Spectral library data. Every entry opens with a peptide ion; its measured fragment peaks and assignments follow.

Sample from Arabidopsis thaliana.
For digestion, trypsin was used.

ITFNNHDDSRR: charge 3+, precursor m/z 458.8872
	631.286  100 y10++
	580.764  59 y9++
	507.231  17 y8++
	525.315  16
	175.120  15 y1
	624.276  15
	612.348  14
	622.770  12 y10-NH3++
	572.252  11 y9-NH3++
	369.225  11
	381.177  8
	418.251  8 y3
	384.714  7
	609.283  7
	187.144  7 a2
	446.217  7
	308.405  7
	616.936  7
	526.198  7
	499.931  7
	209.629  7 y3++
	323.413  6
	142.122  6
	221.127  6
	215.138  5 b2
	195.088  5
	212.326  5
	153.935  4
Match probability: 0.98

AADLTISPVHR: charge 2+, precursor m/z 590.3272
	809.462  100 y7
	708.416  87 y6
	595.330  86 y5
	258.108  56 b3
	508.300  31 y4
	454.232  20 b5-H2O
	143.082  19 b2
	175.119  18 y1
	200.139  18
	903.436  17
	1037.578  17 y9
	343.199  14
	201.124  14 internal-IS
	803.142  13
	503.760  13
	533.926  12
	472.245  11 b5
	173.129  11 internal-IS-CO
	325.156  10
	147.113  9
	236.043  9
	202.952  8
	159.220  6
Match probability: 0.99